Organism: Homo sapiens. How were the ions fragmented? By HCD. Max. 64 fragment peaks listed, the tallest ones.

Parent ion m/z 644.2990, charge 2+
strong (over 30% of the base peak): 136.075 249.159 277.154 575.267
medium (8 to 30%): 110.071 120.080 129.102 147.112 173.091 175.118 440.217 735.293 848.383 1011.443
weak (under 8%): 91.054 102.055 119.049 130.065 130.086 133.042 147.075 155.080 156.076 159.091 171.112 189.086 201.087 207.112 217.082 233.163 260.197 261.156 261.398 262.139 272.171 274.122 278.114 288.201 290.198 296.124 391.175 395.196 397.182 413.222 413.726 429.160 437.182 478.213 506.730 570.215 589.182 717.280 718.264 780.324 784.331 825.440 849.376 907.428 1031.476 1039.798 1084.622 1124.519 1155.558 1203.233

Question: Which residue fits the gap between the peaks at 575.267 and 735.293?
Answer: A residue mass of 160.031, that of cysteine (C) with carbamidomethylation, matches the observed gap of 160.026.

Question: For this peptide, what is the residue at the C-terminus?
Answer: Residue: lysine (K).

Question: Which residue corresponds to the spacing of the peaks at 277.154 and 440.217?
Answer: The gap equals 163.063 and corresponds to tyrosine (Y), which has a residue mass of 163.063.

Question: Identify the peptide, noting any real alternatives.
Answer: YLYLC(cam)PSEDK
P(correct): 0.99

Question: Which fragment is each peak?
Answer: Y immonium = 136.075, a2+ = 249.159, b2+ = 277.154, y5+ = 575.267, y8+ = 1011.443, y1-H2O+ = 129.102, y6+ = 735.293, y7+ = 848.383, b3+ = 440.217, y1+ = 147.112, y1-NH3+ = 130.086, int(PSED) = 429.160, y2+ = 262.139, y6-NH3+ = 718.264, C(cam) immonium = 133.042, y6-H2O+ = 717.280, E immonium = 102.055, int(YLC(cam)) = 437.182, int(SE-CO) = 189.086, y9+ = 1124.519, y4+ = 478.213, int(SE) = 217.082, int(LC(cam)) = 274.122

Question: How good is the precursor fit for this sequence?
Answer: We calculate m/z 644.2999, so the error is -1.4 ppm.